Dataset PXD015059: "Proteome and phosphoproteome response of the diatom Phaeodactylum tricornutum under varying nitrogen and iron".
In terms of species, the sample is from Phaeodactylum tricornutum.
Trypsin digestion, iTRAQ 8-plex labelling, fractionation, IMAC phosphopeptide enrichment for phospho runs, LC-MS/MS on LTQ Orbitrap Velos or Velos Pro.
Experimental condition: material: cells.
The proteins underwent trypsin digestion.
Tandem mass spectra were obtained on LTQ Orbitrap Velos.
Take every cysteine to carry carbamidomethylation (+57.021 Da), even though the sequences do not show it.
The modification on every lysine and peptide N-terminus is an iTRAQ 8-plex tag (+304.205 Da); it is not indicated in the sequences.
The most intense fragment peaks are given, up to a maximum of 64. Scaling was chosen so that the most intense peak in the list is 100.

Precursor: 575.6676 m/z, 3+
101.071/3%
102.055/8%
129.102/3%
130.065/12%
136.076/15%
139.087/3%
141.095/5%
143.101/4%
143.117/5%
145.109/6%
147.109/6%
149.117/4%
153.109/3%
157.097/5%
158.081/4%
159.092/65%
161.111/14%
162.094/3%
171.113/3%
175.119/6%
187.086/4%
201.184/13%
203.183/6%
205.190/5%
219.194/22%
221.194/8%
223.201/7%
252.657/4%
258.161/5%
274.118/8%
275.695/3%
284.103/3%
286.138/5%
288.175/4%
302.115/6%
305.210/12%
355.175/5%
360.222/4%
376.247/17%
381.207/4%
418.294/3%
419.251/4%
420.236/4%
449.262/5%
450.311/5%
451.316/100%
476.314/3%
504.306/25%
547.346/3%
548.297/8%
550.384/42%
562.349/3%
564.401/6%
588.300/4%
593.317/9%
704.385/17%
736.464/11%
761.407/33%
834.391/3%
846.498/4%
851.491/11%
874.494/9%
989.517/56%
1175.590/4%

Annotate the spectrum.
101.07: immonium Q
102.06: immonium E
143.12: int. GL-CO
159.09: immonium W
171.11: int. GL
274.12: int. DW-CO
275.70: y2 2+
286.14: int. GLD
302.12: int. DW
305.21: intact tag
360.22: y3-NH3 2+
376.25: b1
451.32: y1
476.31: a2
504.31: b2
547.35: a3
550.38: y2
704.39: b4
736.46: y3
761.41: b5
846.50: a6
851.49: y4
874.49: b6
989.52: b7
1175.59: b8

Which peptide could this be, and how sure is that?
1. AQAEGLDWVK - 99%

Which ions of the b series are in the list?
b1, b2, b4, b5, b6, b7 and b8.

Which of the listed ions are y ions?
y1, y2, y3 and y4.

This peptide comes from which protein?
shikimate kinase (PHATRDRAFT_49363, B7GAC8), residues 268 to 277.

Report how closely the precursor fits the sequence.
The expected m/z is 575.6646, making the error +5.3 ppm.